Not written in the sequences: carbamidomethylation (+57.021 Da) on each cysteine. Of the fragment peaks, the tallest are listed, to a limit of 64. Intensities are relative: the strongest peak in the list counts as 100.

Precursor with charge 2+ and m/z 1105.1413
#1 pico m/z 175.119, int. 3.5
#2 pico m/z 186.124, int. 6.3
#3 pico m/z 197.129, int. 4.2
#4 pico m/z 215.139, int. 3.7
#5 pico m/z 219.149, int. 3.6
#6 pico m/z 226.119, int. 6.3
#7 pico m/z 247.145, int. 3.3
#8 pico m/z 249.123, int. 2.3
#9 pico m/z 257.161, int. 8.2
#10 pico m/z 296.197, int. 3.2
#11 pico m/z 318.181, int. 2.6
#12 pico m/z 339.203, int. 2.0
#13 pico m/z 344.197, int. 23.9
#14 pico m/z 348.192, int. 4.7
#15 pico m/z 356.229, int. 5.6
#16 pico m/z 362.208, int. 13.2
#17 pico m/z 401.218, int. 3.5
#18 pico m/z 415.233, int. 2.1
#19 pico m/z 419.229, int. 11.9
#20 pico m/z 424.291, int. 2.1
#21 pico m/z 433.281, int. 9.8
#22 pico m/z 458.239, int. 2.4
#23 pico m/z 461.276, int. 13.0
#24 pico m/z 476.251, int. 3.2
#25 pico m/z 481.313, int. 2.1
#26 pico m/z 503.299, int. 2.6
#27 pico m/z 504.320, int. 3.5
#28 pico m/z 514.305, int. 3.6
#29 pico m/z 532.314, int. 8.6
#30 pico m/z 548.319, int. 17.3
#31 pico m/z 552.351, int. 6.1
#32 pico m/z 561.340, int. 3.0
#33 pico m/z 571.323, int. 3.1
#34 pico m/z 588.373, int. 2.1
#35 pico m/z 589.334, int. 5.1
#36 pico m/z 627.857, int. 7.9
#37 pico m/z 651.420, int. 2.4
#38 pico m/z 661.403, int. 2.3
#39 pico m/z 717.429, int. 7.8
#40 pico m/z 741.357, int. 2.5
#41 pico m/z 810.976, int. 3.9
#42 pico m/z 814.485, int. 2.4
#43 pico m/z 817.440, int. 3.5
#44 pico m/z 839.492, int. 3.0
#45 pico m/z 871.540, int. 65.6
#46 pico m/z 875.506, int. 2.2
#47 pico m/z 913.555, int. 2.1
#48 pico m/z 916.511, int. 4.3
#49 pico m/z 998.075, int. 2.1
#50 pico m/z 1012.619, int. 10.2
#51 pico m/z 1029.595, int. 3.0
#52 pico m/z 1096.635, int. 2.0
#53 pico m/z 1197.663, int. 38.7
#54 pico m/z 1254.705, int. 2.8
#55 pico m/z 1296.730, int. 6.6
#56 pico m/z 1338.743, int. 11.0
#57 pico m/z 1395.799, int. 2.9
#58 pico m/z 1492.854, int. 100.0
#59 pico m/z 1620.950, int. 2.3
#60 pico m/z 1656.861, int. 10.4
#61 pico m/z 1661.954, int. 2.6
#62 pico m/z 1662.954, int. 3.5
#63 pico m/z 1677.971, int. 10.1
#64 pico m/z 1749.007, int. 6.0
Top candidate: ITFVAGKPVVPNDPIIPYIR - firm, 99%
Modified residues: none
Chemical formula: C106H169N25O26
Error: +0.4 ppm
Matched intensity: 86%
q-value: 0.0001
Organism: Synechocystis sp.
Precursor neutral mass: 2208.268 Da
Order not shown by the fragments: I1-T2, P11-D13, P14-I15, P17-I19
Marked peaks:
175.12,y(1)
186.12,internal GK
197.13,b(2)-H2O
215.14,b(2)
219.15,internal FV-CO
247.15,internal FV
249.12,internal TF
257.16,internal AGK
296.20,internal PVV
318.18,internal FVA
344.20,b(3)-H2O
348.19,internal TFV
356.23,internal VAGK
362.21,b(3)
419.23,internal TFVA
424.29,internal KPVV
433.28,a(4)
461.28,b(4)
504.32,a(5)
514.31,b(5)-H2O
532.31,b(5)
548.32,y(4)
561.34,a(6)
571.32,b(6)-H2O
589.33,b(6)
661.40,y(5)
717.43,b(7)
810.98,y(14)++
814.49,b(8)
839.49,y(15)++
871.54,y(7)
913.56,b(9)
998.08,y(18)++
1012.62,b(10)
1096.64,precursor-NH3++
1197.66,y(10)
1296.73,y(11)
1338.74,b(13)
1395.80,y(12)
1492.85,y(13)
1620.95,y(14)
1661.95,b(16)
1662.95,b(16) M+1
1677.97,y(15)
1749.01,y(16)

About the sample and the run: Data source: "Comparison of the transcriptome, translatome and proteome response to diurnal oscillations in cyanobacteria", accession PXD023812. Species sampled: Synechocystis sp. PCC 6803 substr. GT-I. Conditions of this sample: strain: PCC 6803 substrain GT-I; material: cells; medium: BG-11; setting: turbidostat photobioreactor, artificial day-night light regime, 7% CO2. The digesting enzyme was trypsin. For these measurements the instrument was Q Exactive HF and fragmentation was done by HCD.